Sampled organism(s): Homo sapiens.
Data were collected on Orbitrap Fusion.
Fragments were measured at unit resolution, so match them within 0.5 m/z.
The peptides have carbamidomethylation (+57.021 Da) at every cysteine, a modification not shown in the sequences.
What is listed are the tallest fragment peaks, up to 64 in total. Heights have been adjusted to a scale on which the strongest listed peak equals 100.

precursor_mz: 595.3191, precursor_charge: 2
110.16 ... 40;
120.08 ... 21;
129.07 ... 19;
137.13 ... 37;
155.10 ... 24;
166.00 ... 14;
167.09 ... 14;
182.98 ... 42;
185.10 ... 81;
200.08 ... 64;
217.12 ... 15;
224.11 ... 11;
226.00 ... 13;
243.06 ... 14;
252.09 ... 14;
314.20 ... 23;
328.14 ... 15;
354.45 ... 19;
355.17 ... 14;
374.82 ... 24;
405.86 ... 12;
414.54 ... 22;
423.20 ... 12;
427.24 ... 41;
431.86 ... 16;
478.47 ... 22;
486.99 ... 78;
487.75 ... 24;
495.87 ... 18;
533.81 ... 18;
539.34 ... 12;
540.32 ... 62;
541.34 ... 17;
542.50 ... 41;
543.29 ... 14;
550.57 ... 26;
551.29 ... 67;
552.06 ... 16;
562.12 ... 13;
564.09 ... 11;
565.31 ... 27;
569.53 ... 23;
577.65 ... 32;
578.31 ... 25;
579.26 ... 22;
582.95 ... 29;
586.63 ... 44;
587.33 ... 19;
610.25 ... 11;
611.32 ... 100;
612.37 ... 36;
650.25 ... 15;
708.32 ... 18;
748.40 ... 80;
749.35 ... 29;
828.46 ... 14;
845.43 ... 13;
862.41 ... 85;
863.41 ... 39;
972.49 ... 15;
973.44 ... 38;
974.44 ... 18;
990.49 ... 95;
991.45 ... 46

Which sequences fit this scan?
  AQQNHALLER(+10.01): very high

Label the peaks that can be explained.
611.32 [y5], 990.49 [y8], 862.41 [y7], 185.10 [y1], 748.40 [y6], 200.08 [b2], 540.32 [y4], 991.45 [y8 M+1], 586.63 [precursor-18^2], 182.98 [b2-17], 427.24 [y3], 110.16 [imm H], 863.41 [y7 M+1], 612.37 [y5 M+1], 749.35 [y6 M+1], 374.82 [y6^2], 314.20 [y2], 495.87 [y8^2], 541.34 [y4 M+1], 431.86 [y7^2], 972.49 [y8-18], 650.25 [b6], 328.14 [b3], 562.12 [b5-17], 845.43 [y7-17]

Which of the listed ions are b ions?
b2, b3 and b6.

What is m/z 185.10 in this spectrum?
m/z 185.10 = y1; the last residue (R), charge 1+.

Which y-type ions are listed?
y1, y2, y3, y4, y5, y6, y7 and y8.

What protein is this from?
DNA-directed RNA polymerase III subunit RPC5 (POLR3E, Q9NVU0), residues 468 to 477.